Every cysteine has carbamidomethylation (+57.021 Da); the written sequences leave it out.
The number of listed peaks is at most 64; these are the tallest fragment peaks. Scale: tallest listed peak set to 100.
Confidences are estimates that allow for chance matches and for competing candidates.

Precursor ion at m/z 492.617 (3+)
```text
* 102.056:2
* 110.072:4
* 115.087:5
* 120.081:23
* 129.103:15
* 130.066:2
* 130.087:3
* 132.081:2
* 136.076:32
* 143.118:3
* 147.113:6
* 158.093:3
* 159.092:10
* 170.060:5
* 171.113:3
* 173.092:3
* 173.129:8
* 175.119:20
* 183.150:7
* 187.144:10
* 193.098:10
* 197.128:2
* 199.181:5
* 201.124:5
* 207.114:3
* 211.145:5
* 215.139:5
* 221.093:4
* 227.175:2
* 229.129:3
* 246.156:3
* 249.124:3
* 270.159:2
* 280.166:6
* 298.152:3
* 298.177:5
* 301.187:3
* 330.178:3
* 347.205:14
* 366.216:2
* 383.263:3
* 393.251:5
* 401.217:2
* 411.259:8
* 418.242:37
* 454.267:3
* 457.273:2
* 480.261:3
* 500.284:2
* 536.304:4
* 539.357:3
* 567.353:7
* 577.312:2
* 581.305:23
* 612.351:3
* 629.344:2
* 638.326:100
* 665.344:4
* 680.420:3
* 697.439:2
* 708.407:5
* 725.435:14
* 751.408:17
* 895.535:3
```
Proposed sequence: WKPLSLLGYATAR, probability 0.99
Elemental formula: C70H110N18O17
Intensity explained: 73%
Backbone bonds with an ion: 9 of 12
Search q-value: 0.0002
Observed mass: 1474.829 Da
Order not shown by the fragments: W1-K2, P3-S5
Identified fragments:
imm. Y 136.08
int LG-CO 143.12
b2^2 158.09
imm. W 159.09
int LG 171.11
int AT 173.09
int LS-CO 173.13
y1 175.12
int PL-CO 183.15
int GY-CO 193.10
int LL-CO 199.18
int LS 201.12
int PL 211.15
int GY 221.09
int LL 227.18
y2-NH3 229.13
y2 246.16
int PLS-H2O 280.17
b2-NH3 298.15
int PLS 298.18
y3-NH3 330.18
y3 347.21
y4-NH3 401.22
int PLSL 411.26
y4 418.24
y5 581.31
b5 612.35
y6 638.33
a6 697.44
b6-NH3 708.41
b6 725.44
y7 751.41
b8 895.54

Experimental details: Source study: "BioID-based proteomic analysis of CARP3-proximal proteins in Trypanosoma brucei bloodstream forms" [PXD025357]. Sample origin: Trypanosoma brucei. Sample details: material: cells; time: bloodstream form. Digestion protease: trypsin. Instrument of acquisition: Q Exactive. Note that fragments of known charge are reported as if singly charged.